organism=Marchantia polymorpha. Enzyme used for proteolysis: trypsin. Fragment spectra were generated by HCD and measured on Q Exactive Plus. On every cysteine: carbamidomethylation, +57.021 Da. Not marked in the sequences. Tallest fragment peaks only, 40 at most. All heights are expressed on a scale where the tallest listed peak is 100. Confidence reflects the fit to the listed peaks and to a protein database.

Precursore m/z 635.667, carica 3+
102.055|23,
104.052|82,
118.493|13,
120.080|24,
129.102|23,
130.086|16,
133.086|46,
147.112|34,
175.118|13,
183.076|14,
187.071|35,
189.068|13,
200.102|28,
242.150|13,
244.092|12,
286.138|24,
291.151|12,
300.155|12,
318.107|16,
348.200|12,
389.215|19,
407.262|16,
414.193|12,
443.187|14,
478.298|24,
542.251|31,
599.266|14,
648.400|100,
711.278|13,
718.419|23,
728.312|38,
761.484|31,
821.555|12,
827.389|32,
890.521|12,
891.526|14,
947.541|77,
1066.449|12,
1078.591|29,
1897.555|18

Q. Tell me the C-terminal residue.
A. K, lysine.

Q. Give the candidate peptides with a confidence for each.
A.
1. AQQDVGEVMGELGLAFIK (confident)

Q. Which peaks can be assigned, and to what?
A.
- 147.112: y1
- 407.262: y3
- 478.298: y4
- 648.400: y6
- 761.484: y7
- 890.521: y8
- 947.541: y9
- 1078.591: y10
- 200.102: b2
- 443.187: b4
- 542.251: b5
- 599.266: b6
- 728.312: b7
- 827.389: b8
- 129.102: y1-H2O
- 130.086: y1-NH3
- 183.076: b2-NH3
- 711.278: b7-NH3
- 187.071: int(GE)
- 189.068: int(MG)
- 242.150: int(GLA)
- 244.092: int(QD)
- 286.138: int(VGE)
- 300.155: int(GEL)
- 318.107: int(MGE)
- 389.215: int(GLAF)
- 102.055: imm E
- 104.052: imm M
- 120.080: imm F

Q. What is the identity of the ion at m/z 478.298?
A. m/z 478.298 is due to y4, that is, the last 4 residues (AFIK), charge 1+.

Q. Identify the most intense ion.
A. The peak at m/z 648.400 belongs to y6, i.e. the last 6 residues (GLAFIK), charge 1+.